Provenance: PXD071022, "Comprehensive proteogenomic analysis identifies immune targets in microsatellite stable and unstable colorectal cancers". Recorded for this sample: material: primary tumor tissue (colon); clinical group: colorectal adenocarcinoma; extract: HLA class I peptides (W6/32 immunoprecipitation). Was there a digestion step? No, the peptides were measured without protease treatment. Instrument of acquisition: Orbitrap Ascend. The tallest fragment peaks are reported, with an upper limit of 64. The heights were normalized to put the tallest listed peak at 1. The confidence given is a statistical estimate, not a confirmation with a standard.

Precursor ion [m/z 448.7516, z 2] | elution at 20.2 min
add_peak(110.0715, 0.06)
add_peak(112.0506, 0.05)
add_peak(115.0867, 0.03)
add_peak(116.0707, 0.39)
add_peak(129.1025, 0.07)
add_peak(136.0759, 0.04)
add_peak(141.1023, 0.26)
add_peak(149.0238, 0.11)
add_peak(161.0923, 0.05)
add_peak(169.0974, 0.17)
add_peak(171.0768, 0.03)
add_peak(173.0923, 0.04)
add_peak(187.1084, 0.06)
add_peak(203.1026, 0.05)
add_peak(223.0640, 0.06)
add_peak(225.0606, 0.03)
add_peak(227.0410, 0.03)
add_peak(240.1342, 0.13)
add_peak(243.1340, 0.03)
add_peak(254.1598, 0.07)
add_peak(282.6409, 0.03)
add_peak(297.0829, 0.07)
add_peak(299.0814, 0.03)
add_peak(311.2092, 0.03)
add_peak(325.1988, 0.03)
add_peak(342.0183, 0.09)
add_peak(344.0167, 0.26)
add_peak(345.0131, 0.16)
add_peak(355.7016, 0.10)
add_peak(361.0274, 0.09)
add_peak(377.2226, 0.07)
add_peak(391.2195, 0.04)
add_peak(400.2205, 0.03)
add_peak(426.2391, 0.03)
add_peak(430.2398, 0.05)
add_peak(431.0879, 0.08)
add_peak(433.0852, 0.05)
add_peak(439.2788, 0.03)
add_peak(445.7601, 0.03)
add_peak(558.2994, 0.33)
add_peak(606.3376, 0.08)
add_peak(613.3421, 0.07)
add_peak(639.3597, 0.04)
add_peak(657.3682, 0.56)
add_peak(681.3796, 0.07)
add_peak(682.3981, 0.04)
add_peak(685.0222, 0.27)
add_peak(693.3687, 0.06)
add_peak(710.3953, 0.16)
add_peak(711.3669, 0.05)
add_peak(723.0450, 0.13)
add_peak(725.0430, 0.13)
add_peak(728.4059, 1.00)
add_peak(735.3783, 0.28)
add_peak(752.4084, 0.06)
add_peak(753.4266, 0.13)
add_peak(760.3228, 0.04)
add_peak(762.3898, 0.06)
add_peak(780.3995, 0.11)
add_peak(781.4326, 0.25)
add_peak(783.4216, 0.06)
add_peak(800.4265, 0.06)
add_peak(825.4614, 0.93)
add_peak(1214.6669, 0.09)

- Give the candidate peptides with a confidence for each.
  APAVQRSAP
Match confidence: 99%
Close rivals: none close

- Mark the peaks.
  116.07 y1, 187.11 y2, 430.24 y4, 558.30 y5, 657.37 y6, 728.41 y7, 825.46 y8, 169.10 b2, 240.13 b3, 710.40 b7, 355.70 b7(2+), 781.43 b8, 391.22 b8(2+), 639.36 y6-H2O, 606.34 b6-NH3, 693.37 b7-NH3, 141.10 a2, 682.40 a7

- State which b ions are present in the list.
  b2, b3, b7 and b8.

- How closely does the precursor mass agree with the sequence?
  The deviation from the calculated m/z of 448.7511 is +1.2 ppm.

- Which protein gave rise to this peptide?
  Nuclear receptor-interacting protein 1 (NRIP1, P48552), residues 785 to 793.